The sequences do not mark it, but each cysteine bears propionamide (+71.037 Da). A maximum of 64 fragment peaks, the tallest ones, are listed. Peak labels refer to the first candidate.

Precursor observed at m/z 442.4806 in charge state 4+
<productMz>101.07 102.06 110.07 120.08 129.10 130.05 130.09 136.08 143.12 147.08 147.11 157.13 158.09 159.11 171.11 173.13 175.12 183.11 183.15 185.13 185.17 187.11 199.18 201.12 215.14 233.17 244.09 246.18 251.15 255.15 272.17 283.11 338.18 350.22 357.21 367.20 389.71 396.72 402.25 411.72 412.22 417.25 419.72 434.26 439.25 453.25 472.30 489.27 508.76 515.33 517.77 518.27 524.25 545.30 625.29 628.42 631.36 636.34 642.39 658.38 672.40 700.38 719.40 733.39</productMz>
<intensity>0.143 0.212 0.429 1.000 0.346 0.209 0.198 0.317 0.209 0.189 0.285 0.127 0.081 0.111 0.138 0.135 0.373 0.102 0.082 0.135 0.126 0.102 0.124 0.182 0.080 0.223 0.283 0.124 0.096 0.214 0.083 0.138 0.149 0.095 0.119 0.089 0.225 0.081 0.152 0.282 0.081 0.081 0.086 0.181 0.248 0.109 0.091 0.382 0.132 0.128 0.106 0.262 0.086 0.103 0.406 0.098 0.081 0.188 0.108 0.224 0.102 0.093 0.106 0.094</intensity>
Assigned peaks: immonium F = 120.08 | immonium H = 110.07 | y4 = 489.27 | y1-18 = 129.10 | y1 = 147.11 | b5(2+) = 255.15 | immonium E = 102.06 | y1-17 = 130.09 | y5 = 636.34 | immonium Q = 101.07 | b10-18(2+) = 508.76 | y2 = 246.18 | y3-17 = 357.21 | a2 = 159.11 | b9(2+) = 453.25 | b10(2+) = 517.77 | b2 = 187.11 | y6 = 733.39 | y6(2+) = 367.20 | KPEG internal = 412.22
Peptide call: VSGHKPEGIEPFDQVK (confidence 90%)
Molecular formula: C79H123N21O25
Calculated monoisotopic mass: 1765.8999 Da
Error: -3.7 ppm
Neutral mass: 1765.893 Da
Stretches of unproven order: V1-S2, G3-K5, P6-I9, D13-Q14

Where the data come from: Digested with trypsin. The measurements were made on Q Exactive.